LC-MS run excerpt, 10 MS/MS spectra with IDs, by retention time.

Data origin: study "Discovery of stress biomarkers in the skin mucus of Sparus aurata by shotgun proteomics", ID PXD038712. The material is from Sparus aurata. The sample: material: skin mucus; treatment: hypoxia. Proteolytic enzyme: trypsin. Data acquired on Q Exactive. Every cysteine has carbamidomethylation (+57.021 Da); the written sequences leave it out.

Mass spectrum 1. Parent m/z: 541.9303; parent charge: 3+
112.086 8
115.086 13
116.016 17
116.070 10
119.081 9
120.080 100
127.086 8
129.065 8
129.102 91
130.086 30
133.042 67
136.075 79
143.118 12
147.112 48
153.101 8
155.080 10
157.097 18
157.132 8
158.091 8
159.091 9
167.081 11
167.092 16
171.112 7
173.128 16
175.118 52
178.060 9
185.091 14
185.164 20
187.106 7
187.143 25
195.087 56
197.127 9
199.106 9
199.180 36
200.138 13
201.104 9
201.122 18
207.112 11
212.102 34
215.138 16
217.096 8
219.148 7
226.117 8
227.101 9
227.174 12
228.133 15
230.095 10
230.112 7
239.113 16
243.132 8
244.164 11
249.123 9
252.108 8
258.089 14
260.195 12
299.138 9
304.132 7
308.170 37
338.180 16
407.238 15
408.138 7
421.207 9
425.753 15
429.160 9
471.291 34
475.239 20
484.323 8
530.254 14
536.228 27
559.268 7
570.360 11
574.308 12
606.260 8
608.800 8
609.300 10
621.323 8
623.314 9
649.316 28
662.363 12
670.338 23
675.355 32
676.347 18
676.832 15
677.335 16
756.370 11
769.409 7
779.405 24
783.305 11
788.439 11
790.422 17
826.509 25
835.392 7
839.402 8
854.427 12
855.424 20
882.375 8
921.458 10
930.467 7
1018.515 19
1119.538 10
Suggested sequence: HTTEHPMQCILTR (90%)
Monoisotopic mass: 1622.7657 Da; Explained intensity: 13%; Bonds covered: 6 of 12; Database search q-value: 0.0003
Fragment matches: 112.086 is imm(R-NH3), 133.042 is imm(C(cam)), 158.091 is y1-NH3, 175.118 is y1, 239.113 is b2, 484.323 is y4-H2O, 606.260 is b5, 662.363 is y5, 790.422 is y6, 921.458 is y7, 1018.515 is y8
Likely co-fragmented peptide: GHLVPSDEITVHYR, charge 3, m/z 541.62; its peaks: 195.087 is b2, 308.170 is b3, 338.180 is y2, 407.238 is b4, 475.239 is y3, 574.308 is y4, 675.355 is y5, 788.439 is y6, 835.392 is b8, 1119.538 is y9

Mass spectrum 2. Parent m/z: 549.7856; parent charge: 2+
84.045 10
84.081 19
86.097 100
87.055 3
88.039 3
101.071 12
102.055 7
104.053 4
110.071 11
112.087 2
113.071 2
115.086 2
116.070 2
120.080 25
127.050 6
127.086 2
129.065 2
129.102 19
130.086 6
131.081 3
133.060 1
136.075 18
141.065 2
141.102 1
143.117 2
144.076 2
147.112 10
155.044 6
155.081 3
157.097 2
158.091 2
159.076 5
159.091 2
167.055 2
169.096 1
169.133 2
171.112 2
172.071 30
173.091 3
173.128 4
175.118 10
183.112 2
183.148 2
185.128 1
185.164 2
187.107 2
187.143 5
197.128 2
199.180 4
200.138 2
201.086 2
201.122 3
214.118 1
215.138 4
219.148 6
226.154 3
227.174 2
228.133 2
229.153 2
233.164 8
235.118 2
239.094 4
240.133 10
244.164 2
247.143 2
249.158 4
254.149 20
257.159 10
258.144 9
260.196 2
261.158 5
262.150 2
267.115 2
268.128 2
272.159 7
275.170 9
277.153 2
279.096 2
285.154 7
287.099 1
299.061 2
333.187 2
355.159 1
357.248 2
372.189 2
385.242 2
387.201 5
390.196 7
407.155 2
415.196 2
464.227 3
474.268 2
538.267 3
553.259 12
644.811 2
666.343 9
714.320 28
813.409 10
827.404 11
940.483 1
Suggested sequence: GTLLYSMASR (95%)
Monoisotopic mass: 1097.5539 Da; Explained intensity: 37%; Bonds covered: 7 of 9; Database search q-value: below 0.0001
Fragment matches: 86.097 is imm(L/I), 104.053 is imm(M), 112.087 is imm(R-NH3), 131.081 is a2, 136.075 is imm(Y), 141.065 is b2-H2O, 158.091 is y1-NH3, 159.076 is b2, 175.118 is y1, 244.164 is a3, 254.149 is b3-H2O, 262.150 is y2, 272.159 is b3, 333.187 is y3, 357.248 is a4, 385.242 is b4, 464.227 is y4, 714.320 is y6, 827.404 is y7, 940.483 is y8
Likely co-fragmented peptide: GNIFIYDQK, charge 2, m/z 549.28; its peaks: 147.112 is y1, 172.071 is b2, 275.170 is y2, 285.154 is b3, 390.196 is y3, 553.259 is y4, 666.343 is y5, 813.409 is y6

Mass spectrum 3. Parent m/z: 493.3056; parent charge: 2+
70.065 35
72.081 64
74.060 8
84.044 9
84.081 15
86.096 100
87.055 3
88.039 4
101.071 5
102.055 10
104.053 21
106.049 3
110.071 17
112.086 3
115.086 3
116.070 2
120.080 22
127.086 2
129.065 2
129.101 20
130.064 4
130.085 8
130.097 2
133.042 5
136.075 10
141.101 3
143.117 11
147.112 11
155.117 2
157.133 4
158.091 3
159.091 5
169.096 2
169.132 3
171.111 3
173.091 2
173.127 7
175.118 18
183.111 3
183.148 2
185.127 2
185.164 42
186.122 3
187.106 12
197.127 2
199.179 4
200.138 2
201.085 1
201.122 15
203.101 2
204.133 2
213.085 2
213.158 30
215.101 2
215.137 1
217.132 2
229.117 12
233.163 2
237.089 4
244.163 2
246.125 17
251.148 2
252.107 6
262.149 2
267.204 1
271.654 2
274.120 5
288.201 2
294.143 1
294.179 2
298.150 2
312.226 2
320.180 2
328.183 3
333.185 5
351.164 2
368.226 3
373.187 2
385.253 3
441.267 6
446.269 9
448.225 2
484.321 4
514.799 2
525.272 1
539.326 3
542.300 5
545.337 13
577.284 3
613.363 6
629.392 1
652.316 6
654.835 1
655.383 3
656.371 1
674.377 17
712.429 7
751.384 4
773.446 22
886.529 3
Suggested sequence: VLVEVLASR (99%)
Monoisotopic mass: 984.5968 Da; Explained intensity: 51%; Bonds covered: 8 of 8; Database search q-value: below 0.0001
Fragment matches: 72.081 is imm(V), 84.044 is imm(E-H2O), 86.096 is imm(L/I), 102.055 is imm(E), 112.086 is imm(R-NH3), 157.133 is internal LA-CO, 158.091 is y1-NH3, 175.118 is y1, 185.127 is internal LA, 185.164 is a2, 201.122 is internal VE-CO, 213.158 is b2, 229.117 is internal VE, 262.149 is y2, 312.226 is b3, 328.183 is internal VEV, 333.185 is y3, 441.267 is b4, 446.269 is y4, 545.337 is y5, 656.371 is y6-H2O, 674.377 is y6, 773.446 is y7, 886.529 is y8

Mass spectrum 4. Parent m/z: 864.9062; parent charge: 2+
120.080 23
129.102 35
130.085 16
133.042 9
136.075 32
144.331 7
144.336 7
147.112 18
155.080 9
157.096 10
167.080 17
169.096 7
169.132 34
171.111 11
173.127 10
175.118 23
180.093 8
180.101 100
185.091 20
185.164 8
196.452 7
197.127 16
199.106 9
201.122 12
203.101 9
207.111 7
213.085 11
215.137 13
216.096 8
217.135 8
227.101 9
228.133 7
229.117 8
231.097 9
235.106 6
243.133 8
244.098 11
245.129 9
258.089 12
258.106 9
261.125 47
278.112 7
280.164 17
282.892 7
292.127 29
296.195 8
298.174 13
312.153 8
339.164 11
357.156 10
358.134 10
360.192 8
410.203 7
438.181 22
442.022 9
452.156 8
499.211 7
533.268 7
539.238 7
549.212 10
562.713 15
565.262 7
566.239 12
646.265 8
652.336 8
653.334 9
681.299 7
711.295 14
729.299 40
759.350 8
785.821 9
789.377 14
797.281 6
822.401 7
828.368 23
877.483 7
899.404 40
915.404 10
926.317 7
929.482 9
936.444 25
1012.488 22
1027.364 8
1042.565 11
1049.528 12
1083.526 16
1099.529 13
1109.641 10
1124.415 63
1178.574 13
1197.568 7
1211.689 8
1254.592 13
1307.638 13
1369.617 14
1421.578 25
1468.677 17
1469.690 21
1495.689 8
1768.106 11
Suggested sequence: AYGMQELFQQTQER (90%)
Monoisotopic mass: 1727.7937 Da; Explained intensity: 13%; Bonds covered: 8 of 13; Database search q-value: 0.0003
Fragment matches: 120.080 is imm(F), 136.075 is imm(Y), 175.118 is y1, 207.111 is a2, 235.106 is b2, 292.127 is b3, 533.268 is y4, 789.377 is y6, 936.444 is y7, 1049.528 is y8, 1178.574 is y9
Likely co-fragmented peptide: LM[+15.9949]VDGNAIAVYQCMK, charge 2, m/z 864.91; its peaks: 147.112 is y1, 261.125 is b2, 360.192 is b3, 438.181 is y3, 566.239 is y4, 729.299 is y5, 828.368 is y6, 899.404 is y7, 1012.488 is y8, 1083.526 is y9, 1197.568 is y10, 1254.592 is y11, 1369.617 is y12, 1468.677 is y13

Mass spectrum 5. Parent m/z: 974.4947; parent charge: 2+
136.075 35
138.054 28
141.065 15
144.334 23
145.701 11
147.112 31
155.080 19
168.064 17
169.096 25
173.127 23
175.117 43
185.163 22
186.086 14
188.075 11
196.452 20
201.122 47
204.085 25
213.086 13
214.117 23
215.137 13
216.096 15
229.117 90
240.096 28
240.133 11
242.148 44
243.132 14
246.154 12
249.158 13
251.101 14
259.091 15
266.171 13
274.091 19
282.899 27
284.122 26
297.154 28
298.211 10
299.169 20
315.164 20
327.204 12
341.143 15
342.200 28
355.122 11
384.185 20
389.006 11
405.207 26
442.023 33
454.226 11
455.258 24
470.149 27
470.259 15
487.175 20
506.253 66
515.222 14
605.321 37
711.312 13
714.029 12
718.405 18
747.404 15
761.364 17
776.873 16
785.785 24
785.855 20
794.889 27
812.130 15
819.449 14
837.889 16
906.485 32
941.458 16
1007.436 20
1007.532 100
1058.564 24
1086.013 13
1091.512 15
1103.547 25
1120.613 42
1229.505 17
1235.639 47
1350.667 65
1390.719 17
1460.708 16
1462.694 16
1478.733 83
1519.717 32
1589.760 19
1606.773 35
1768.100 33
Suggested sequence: DLIQQDDITSTLVTTER (99%)
Monoisotopic mass: 1946.9797 Da; Explained intensity: 44%; Bonds covered: 14 of 16; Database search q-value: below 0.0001
Fragment matches: 175.117 is y1, 201.122 is a2, 215.137 is internal IT, 229.117 is b2, 242.148 is internal IQ, 342.200 is b3, 405.207 is y3, 470.259 is b4, 487.175 is internal QQDD, 506.253 is y4, 605.321 is y5, 718.405 is y6, 794.889 is y14-H2O++, 819.449 is y7, 906.485 is y8, 941.458 is b8, 1007.532 is y9, 1120.613 is y10, 1235.639 is y11, 1350.667 is y12, 1460.708 is y13-H2O, 1478.733 is y13, 1589.760 is y14-NH3, 1606.773 is y14

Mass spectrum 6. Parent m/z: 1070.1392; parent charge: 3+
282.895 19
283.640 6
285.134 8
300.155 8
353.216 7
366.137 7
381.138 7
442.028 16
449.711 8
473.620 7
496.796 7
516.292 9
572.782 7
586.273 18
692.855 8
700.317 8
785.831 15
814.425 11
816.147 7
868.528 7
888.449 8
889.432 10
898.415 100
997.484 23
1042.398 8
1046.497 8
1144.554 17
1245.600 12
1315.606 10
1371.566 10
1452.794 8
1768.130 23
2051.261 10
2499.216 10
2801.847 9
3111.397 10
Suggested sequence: FHSDSSYVDQGFTAEYETFVPTNPCPGR (90%)
Monoisotopic mass: 3207.3880 Da; Explained intensity: 43%; Bonds covered: 7 of 27; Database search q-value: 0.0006
Fragment matches: 285.134 is b2, 449.711 is y8++, 572.782 is y10++, 586.273 is y5, 700.317 is y6, 898.415 is y8, 997.484 is y9, 1144.554 is y10, 1245.600 is y11

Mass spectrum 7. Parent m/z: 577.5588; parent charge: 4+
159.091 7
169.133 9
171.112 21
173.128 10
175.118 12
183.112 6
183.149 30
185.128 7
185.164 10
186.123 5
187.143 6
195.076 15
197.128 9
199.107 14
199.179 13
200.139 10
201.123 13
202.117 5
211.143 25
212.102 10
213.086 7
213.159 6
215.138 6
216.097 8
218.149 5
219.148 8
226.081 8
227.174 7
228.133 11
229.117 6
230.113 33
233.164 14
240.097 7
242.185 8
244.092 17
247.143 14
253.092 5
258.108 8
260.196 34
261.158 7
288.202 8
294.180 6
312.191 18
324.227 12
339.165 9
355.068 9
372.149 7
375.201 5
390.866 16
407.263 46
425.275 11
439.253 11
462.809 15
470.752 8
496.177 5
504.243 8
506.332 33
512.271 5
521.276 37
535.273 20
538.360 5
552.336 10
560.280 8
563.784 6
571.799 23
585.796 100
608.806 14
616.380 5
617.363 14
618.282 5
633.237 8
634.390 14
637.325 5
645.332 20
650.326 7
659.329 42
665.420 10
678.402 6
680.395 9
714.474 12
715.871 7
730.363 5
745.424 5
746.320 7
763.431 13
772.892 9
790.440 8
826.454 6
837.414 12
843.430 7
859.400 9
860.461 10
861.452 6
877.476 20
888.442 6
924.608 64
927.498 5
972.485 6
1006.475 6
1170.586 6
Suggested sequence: TPILLHDHNEFLNEQVFLK (99%)
Monoisotopic mass: 2306.2059 Da; Explained intensity: 60%; Bonds covered: 15 of 18; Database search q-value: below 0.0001
Fragment matches: 171.112 is a2, 183.149 is internal PI-CO, 199.107 is b2, 199.179 is internal IL-CO, 200.139 is internal LN-CO, 211.143 is internal PI, 216.097 is internal NE-CO, 219.148 is internal VF-CO, 226.081 is internal NE-H2O, 227.174 is internal IL, 228.133 is internal LN, 230.113 is internal EQ-CO, 233.164 is internal FL-CO, 240.097 is internal EQ-H2O, 242.185 is y2-H2O, 244.092 is internal NE, 247.143 is internal VF, 253.092 is internal HD, 258.108 is internal EQ, 260.196 is y2, 261.158 is internal FL, 294.180 is b3-H2O, 312.191 is b3, 324.227 is internal PIL, 372.149 is internal NEQ, 375.201 is internal FLN, 390.866 is b10+++, 407.263 is y3, 425.275 is b4, 496.177 is internal DHNE, 504.243 is internal NEFL, 506.332 is y4, 512.271 is b9-H2O++, 521.276 is b9++, 538.360 is b5, 585.796 is b10++, 617.363 is y5-NH3, 634.390 is y5, 650.326 is b11-H2O++, 659.329 is b11++, 715.871 is b12++, 745.424 is y6-H2O, 763.431 is y6, 772.892 is b13++, 790.440 is b7, 837.414 is b14++, 877.476 is y7, 927.498 is b8, 1170.586 is b10

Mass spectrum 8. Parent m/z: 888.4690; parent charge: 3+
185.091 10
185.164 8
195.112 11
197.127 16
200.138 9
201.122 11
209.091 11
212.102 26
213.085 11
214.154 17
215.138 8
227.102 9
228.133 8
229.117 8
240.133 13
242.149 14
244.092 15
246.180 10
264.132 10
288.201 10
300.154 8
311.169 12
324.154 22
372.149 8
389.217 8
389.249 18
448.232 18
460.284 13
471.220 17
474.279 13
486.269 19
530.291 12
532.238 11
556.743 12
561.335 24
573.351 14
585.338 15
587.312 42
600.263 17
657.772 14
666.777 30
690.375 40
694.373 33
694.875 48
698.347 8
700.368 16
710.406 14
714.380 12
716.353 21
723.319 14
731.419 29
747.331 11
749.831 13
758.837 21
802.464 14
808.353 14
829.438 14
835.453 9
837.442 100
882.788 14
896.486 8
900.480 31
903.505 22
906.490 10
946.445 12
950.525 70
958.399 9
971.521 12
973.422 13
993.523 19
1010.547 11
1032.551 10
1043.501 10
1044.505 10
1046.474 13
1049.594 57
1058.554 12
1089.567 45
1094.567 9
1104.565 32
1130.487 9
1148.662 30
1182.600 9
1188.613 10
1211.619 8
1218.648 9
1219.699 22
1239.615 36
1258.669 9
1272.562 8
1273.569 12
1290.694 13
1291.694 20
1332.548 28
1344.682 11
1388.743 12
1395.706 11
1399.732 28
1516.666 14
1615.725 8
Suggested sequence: QLFSPLHALNFGVGGDATQHVLWR (90%)
Monoisotopic mass: 2662.3768 Da; Explained intensity: 11%; Bonds covered: 10 of 23; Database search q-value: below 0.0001
Fragment matches: 214.154 is a2, 242.149 is b2, 389.217 is b3, 474.279 is y3, 573.351 is y4, 710.406 is y5, 882.788 is precursor-NH3+++, 993.523 is y8-NH3, 1010.547 is y8, 1094.567 is y20++, 1182.600 is y10, 1211.619 is y22++, 1239.615 is y11, 1395.706 is y13
Likely co-fragmented peptide: KVGDDAEDQTASDLAVVLFETATLR, charge 3, m/z 888.78; its peaks: 288.201 is y2, 389.249 is y3, 460.284 is y4, 561.335 is y5, 690.375 is y6, 837.442 is y7, 950.525 is y8, 1049.594 is y9, 1130.487 is b11, 1148.662 is y10, 1219.699 is y11, 1332.548 is b13, 1516.666 is b15

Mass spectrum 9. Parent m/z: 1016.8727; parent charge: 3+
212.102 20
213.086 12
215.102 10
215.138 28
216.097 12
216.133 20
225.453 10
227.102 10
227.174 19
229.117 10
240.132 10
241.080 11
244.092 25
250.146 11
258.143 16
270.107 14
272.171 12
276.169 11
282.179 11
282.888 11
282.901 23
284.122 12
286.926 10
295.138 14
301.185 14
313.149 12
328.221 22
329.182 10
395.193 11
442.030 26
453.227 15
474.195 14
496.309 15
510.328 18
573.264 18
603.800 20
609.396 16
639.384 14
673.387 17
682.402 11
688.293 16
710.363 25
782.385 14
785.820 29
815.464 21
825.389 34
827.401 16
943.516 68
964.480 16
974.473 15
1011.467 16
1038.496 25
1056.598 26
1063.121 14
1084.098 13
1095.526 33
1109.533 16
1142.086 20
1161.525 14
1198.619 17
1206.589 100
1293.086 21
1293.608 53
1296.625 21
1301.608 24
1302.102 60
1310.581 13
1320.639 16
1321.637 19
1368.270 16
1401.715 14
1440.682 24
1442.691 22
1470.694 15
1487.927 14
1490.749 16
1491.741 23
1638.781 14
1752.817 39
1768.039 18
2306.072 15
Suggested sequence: TILLSVISLLNEPNTFSPANVDASVMFR (90%)
Monoisotopic mass: 3047.6002 Da; Explained intensity: 31%; Bonds covered: 11 of 27; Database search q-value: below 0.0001
Fragment matches: 215.138 is b2, 240.132 is internal ASV-H2O, 258.143 is internal ASV, 295.138 is internal PNT-H2O, 313.149 is internal PNT, 328.221 is b3, 453.227 is y3, 510.328 is b5-H2O, 603.800 is y11++, 609.396 is b6-H2O, 710.363 is y6, 825.389 is y7, 1038.496 is y9, 1109.533 is y10, 1206.589 is y11, 1293.608 is y12, 1440.682 is y13, 1752.817 is y16

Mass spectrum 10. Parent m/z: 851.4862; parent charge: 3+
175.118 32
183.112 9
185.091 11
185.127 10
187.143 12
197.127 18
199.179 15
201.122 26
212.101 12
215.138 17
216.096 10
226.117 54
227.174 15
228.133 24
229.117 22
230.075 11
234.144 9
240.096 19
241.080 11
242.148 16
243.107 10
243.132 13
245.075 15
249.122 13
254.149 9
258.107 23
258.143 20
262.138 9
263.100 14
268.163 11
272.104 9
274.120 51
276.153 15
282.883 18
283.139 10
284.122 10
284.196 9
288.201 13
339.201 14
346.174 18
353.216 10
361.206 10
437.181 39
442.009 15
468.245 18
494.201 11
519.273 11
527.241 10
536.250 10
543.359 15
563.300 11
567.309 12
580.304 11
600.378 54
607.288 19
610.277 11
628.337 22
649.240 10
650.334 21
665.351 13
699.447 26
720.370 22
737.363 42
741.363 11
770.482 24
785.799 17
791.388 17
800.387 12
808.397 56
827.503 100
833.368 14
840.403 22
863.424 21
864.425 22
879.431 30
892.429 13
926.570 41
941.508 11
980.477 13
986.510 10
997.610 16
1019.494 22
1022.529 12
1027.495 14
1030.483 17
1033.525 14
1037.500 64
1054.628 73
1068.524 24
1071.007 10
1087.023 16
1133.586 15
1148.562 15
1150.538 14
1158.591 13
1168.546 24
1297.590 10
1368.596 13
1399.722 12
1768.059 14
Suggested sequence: ATDSGLTLGQTLLGAVGAVGAVGAALLR (90%)
Monoisotopic mass: 2551.4334 Da; Explained intensity: 27%; Bonds covered: 12 of 27; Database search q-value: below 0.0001
Fragment matches: 175.118 is y1, 228.133 is internal GAV, 242.148 is internal LGA, 258.143 is internal SGL, 284.196 is internal LLG, 288.201 is y2, 527.241 is b6-H2O, 543.359 is y5, 600.378 is y6, 699.447 is y7, 770.482 is y8, 827.503 is y9, 926.570 is y10, 997.610 is y11, 1027.495 is b11-H2O, 1054.628 is y12, 1158.591 is b12, 1399.722 is b15